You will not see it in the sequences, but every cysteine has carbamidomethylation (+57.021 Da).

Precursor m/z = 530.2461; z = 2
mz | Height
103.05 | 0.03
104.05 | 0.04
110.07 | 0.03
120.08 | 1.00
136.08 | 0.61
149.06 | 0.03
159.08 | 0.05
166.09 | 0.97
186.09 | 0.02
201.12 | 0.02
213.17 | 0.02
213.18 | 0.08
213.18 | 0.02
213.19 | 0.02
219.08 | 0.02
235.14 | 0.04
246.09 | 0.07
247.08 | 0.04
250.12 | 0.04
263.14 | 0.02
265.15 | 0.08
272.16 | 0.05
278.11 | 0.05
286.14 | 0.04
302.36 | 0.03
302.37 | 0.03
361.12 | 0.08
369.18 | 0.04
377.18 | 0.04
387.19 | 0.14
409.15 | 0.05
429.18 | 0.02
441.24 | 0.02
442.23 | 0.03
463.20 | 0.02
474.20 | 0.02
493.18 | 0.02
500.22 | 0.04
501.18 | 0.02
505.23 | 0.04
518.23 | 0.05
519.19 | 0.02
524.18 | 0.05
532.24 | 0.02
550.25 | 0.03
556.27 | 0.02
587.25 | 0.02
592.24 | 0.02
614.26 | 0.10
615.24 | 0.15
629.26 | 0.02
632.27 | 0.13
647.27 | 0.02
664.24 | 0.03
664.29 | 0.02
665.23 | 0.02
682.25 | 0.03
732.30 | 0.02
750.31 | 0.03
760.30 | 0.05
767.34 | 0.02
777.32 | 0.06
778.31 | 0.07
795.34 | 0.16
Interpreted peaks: 166.09: y1 +F | 265.15: y2 +V | 159.08: b2 +TG | 272.16: b3 +L | 387.19: b4 +D | 518.23: b5 +M | 632.27: b6 +N | 795.34: b7 +Y | 369.18: b4-H2O | 500.22: b5-H2O | 614.26: b6-H2O | 615.24: b6-NH3 | 777.32: b7-H2O | 778.31: b7-NH3 | 767.34: a7 | 219.08: internal DM-CO | 235.14: internal YV-CO | 246.09: internal MN | 247.08: internal DM | 250.12: internal NY-CO | 263.14: internal YV | 278.11: internal NY | 286.14: internal GLD | 361.12: internal DMN | 377.18: internal NYV | 409.15: internal MNY | 474.20: internal LDMN | 524.18: internal DMNY | 104.05: immonium M | 120.08: immonium F | 136.08: immonium Y
Peptide: TGLDMNYVF, probability 0.99
PTMs: none; Calculated monoisotopic mass: 1058.4743 Da; Backbone bonds with an ion: 7 of 8; Neutral mass: 1058.478 Da; Residues whose order the peaks leave open: T1-G2

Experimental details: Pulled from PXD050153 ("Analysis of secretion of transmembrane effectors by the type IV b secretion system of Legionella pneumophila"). Sampled organism(s): Legionella pneumophila. The digesting enzyme was trypsin. Instrument = Q Exactive; fragmentation = HCD.